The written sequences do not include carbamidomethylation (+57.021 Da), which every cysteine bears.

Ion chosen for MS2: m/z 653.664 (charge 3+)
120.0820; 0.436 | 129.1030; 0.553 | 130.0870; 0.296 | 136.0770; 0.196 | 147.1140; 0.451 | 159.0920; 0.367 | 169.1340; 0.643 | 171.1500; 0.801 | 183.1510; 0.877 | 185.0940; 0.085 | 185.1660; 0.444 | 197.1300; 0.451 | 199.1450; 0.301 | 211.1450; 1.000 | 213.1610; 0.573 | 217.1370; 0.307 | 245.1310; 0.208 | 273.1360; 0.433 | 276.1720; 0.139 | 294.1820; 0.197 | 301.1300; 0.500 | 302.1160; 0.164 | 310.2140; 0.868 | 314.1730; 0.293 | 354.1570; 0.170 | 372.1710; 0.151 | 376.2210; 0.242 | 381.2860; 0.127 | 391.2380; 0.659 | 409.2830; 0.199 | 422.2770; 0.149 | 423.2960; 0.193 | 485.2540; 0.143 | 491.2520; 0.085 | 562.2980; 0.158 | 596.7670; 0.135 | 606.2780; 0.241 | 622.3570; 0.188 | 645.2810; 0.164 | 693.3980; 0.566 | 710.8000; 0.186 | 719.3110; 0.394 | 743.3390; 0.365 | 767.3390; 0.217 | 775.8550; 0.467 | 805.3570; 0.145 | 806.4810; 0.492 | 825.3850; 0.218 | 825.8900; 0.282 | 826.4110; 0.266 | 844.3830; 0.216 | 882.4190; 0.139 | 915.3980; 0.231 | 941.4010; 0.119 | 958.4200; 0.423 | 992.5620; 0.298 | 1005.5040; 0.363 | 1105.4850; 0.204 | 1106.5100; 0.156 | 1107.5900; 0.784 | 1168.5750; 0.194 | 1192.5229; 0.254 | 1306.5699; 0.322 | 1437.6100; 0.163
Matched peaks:
147.1140	y1+ +K
376.2210	y3+ +TQ
491.2520	y4+ +D
606.2780	y5+ +D
743.3390	y6+ +H
372.1710	y6++
844.3830	y7+ +T
958.4200	y8+ +N
1105.4850	y9+ +F
1192.5229	y10+ +S
596.7670	y10++
1306.5699	y11+ +N
1437.6100	y12+ +M
719.3110	y12++
775.8550	y13++ +L
825.3850	y14++ +V
197.1300	b2+ +VP
310.2140	b3+ +L
409.2830	b4+ +V
129.1030	y1-H2O+
130.0870	y1-NH3+
941.4010	y8-NH3+
645.2810	y11-NH3++
710.8000	y12-NH3++
767.3390	y13-NH3++
169.1340	a2+
381.2860	a4+
423.2960	internal PLVL
120.0820	Imm-F
825.8900	y14++ 13C
ID: VPLVLMNSFNTHDDTQK
Est. probability: 0.99
PTMs: none; Elemental formula: C85H135N23O28S; Share of listed intensity explained: 43%; Neutral mass: 1957.970 Da; Residues the ladder does not order: V1-P2, T15-Q16

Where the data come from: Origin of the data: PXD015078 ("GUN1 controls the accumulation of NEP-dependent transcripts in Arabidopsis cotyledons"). In terms of species, the sample is from Arabidopsis thaliana. Cleavage enzyme: trypsin. Measurements were performed with Q Exactive as the instrument.